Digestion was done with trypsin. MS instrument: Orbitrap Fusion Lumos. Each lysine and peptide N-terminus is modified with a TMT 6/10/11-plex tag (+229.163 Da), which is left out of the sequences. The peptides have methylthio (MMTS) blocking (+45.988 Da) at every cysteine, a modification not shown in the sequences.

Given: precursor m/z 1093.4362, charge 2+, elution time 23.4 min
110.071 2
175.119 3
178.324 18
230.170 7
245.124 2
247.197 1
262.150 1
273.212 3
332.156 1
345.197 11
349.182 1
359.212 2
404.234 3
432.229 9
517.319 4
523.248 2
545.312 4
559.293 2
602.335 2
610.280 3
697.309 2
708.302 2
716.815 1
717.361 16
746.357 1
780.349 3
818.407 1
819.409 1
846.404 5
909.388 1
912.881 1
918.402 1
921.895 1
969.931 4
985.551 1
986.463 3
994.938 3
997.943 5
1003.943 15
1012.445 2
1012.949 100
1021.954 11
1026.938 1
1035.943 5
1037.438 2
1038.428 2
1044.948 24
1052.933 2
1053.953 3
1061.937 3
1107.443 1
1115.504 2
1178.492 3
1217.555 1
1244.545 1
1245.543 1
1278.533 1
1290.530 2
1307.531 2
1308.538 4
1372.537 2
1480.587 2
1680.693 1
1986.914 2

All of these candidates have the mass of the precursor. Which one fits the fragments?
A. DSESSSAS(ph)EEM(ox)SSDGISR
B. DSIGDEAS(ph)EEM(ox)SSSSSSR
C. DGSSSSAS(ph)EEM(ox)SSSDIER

Selected: B, DSIGDEAS(ph)EEM(ox)SSSSSSR. Compare the matched b and y ions: 4 for A, 12 for B and 2 for C.

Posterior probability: 99%
Assignments:
y(1)	175.12
cleaved tag	230.17
y(2)-NH3	245.12
y(2)	262.15
y(3)-NH3	332.16
b(1)	345.20
y(3)	349.18
a(2)	404.23
b(2)	432.23
a(3)	517.32
y(5)	523.25
b(3)	545.31
b(4)	602.34
y(6)	610.28
y(7)	697.31
b(5)	717.36
y(8)-CH4SO	780.35
a(6)	818.41
b(6)	846.40
y(9)-CH4SO	909.39
b(8)-H3PO4	986.46
y(10)-CH4SO	1038.43
b(9)-H3PO4	1115.50
b(10)-H3PO4	1244.55
b(10)-H3PO4 isotope	1245.54